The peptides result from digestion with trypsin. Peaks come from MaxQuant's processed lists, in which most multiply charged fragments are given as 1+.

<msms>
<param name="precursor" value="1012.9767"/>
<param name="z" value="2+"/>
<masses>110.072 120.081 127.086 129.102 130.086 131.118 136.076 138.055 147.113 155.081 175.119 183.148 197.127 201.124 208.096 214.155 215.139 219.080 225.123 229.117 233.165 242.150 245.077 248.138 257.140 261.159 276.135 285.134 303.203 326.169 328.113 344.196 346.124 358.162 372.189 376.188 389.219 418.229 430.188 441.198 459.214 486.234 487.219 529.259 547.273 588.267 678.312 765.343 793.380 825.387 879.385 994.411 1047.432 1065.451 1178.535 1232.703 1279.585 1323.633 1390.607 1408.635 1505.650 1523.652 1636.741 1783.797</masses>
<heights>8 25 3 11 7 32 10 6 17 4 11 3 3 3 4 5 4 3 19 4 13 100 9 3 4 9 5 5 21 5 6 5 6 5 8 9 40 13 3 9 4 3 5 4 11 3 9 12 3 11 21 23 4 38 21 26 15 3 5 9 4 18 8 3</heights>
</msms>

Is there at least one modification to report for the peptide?
None to report.

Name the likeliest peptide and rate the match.
1) LQFLDETLADNSMEDGVK (high, 99%)

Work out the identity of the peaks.
- imm. F, 120.081
- y1-18, 129.102
- y1-17, 130.086
- y1, 147.113
- internal TL-18, 197.127
- internal LD-28, 201.124
- a2, 214.155
- internal TL, 215.139
- internal SM, 219.080
- b2-17, 225.123
- internal LD, 229.117
- internal FL-28, 233.165
- b2, 242.150
- internal DE, 245.077
- internal QF-28, 248.138
- internal FL, 261.159
- internal QF, 276.135
- y3, 303.203
- internal DET-18, 328.113
- internal DET, 346.124
- internal LDE, 358.162
- b3-17, 372.189
- internal FLD, 376.188
- b3, 389.219
- y4, 418.229
- y5-18, 529.259
- y5, 547.273
- y6, 678.312
- y7, 765.343
- y8, 879.385
- y9, 994.411
- y10-18, 1047.432
- y10, 1065.451
- y11, 1178.535
- y12, 1279.585
- y13-18, 1390.607
- y13, 1408.635
- y14-18, 1505.650
- y14, 1523.652
- y15, 1636.741
- y16, 1783.797